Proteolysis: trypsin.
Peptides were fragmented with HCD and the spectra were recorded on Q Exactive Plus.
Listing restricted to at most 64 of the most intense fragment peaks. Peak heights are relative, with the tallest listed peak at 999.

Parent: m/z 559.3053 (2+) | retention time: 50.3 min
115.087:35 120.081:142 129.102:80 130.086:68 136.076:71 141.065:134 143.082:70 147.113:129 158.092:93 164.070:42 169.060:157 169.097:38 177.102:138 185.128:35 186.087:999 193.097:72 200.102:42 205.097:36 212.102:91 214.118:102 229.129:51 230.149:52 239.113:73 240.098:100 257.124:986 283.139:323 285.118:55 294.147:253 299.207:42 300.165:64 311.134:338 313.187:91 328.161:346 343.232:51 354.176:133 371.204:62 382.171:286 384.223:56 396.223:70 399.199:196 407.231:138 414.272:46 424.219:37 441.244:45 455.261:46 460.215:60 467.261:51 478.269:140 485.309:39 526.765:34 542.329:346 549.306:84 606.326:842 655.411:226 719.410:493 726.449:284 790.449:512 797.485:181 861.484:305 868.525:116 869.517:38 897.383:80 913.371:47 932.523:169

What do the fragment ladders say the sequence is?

Precursor (2+) at m/z 559.3053: neutral mass 1116.596 Da.

y ladder from the C-terminus, baseline water + proton = 19.018:
y1 147.113: +128.095 = K
y2 294.147: +147.034 = M(+15.99)
y3 407.231: +113.084 = L/I
y4 478.269: +71.038 = A
y5 549.306: +71.037 = A
y6 606.326: +57.020 = G
y7 719.410: +113.084 = L/I
y8 790.449: +71.039 = A
y9 861.484: +71.035 = A
y10 932.523: +71.039 = A
The whole peptide (MH+) lies 185.08 above the last y ion, matching maybe A + N, or G + Q; order not shown

b series, read from the N-terminus, starting from a proton (1.007):
b2 186.087: +185.080 = maybe A + N, or G + Q; order not shown
b3 257.124: +71.037 = A
b4 328.161: +71.037 = A
b5 399.199: +71.038 = A

Reading, N- to C-terminus: [185.080]AAALGAALM(+15.99)K (unresolved stretches are given as masses). Leu and Ile weigh the same, so both are written L.

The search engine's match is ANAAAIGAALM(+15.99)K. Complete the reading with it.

185.080 Da is AN, whose residues add up to 185.080.
Calculated mass 1116.596 Da; observed 1116.596 Da.

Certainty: firm, 99%
Fragment matches: 186.087 = b2; 257.124 = b3; 606.326 = y6; 790.449 = y8; 719.410 = y7; 542.329 = y6-CH4SO; 328.161 = b4; 311.134 = b4-NH3; 861.484 = y9; 382.171 = b5-NH3; 726.449 = y8-CH4SO; 294.147 = y2; 655.411 = y7-CH4SO; 399.199 = b5; 797.485 = y9-CH4SO; 932.523 = y10; 169.060 = b2-NH3; 478.269 = y4; 407.231 = y3; 147.113 = y1; 868.525 = y10-CH4SO; 214.118 = int AAA; 240.098 = b3-NH3; 158.092 = a2; 313.187 = int AAIG; 549.306 = y5; 129.102 = y1-H2O; 239.113 = b3-H2O; 143.082 = int AA; 130.086 = y1-NH3; 300.165 = a4; 371.204 = a5; 230.149 = y2-CH4SO; 343.232 = y3-CH4SO; 229.129 = a3; 414.272 = y4-CH4SO; 200.102 = int GAA; 485.309 = y5-CH4SO; 115.087 = int AA-CO; 185.128 = int AI